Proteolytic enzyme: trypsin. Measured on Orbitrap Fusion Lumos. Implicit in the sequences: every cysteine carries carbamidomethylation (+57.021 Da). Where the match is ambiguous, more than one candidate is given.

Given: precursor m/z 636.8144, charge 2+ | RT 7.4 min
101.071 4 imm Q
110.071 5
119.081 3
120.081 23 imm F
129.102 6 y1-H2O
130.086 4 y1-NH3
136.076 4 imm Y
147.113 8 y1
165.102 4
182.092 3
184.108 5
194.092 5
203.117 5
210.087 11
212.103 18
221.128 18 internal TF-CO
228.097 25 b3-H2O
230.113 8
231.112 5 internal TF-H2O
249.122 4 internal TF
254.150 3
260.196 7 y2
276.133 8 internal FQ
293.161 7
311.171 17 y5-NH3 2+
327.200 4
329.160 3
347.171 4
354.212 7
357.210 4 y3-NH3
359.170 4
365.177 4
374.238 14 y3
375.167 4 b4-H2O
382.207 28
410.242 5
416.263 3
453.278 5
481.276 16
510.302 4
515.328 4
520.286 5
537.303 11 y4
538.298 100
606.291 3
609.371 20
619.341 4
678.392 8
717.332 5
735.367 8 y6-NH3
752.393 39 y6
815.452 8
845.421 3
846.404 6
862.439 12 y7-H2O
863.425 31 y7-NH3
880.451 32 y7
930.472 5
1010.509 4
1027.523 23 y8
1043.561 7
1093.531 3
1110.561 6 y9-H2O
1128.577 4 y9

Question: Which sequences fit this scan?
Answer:
1. GSTFQNTYNLK - 99%

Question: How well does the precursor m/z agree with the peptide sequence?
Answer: The theoretical m/z is 636.8146, which gives an error of -0.3 ppm.

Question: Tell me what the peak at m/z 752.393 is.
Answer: The ion at m/z 752.393 is y6, corresponding to the last 6 residues (NTYNLK), charge 1+.

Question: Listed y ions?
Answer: y1, y2, y3, y4, y6, y7, y8 and y9.